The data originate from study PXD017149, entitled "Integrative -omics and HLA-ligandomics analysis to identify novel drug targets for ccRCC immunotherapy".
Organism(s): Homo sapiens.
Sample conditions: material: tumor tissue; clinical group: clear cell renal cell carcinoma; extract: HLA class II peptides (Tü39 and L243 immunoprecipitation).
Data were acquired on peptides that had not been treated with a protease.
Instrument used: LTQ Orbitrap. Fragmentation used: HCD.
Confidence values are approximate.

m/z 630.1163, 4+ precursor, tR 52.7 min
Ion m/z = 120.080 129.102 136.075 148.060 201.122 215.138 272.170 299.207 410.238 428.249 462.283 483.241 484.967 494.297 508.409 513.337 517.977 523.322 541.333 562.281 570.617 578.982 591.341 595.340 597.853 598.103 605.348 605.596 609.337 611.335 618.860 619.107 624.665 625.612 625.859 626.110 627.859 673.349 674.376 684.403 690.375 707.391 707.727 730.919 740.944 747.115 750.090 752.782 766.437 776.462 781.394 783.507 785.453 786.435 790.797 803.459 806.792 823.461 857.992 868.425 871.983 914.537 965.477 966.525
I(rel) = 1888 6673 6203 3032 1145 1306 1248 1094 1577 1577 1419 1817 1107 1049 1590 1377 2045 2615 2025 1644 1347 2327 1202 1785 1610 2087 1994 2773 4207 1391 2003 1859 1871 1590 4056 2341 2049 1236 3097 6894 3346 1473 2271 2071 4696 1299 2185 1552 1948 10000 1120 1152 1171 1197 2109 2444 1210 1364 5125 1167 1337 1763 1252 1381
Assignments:
129.102: a2
136.075: imm(Y)
148.060: y1
299.207: int GIK
494.297: b13+++
517.977: b14+++
562.281: y5
578.982: y15+++
605.348: y21++++
605.596: y21++++ iso1
618.860: b11-H2O++
625.612: precursor-H2O++++
625.859: precursor-NH3++++
626.110: precursor-NH3++++ iso1
627.859: b11++
673.349: y6-NH3
684.403: b12++
690.375: y6
707.391: y18+++
707.727: y18+++ iso1
740.944: b13++
750.090: y19+++
752.782: b20+++
776.462: b14++
783.507: b7
785.453: y7-H2O
786.435: y7-NH3
790.797: b21+++
803.459: y7
806.792: y21+++
857.992: b15++
914.537: b16++
966.525: y8
Peptide call: VGIKKKEERADLIAYLKKATNE
Chance of being right: 0.99
Molecular formula: C112H193N31O34
Calculated monoisotopic mass: 2516.4326 Da
Precursor mass error: +1.4 ppm
Share of listed intensity explained: 64%
Backbone bonds with an ion: 13 of 21
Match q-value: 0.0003
Source protein: Cytochrome c (CYCS, P99999)
Species: Homo sapiens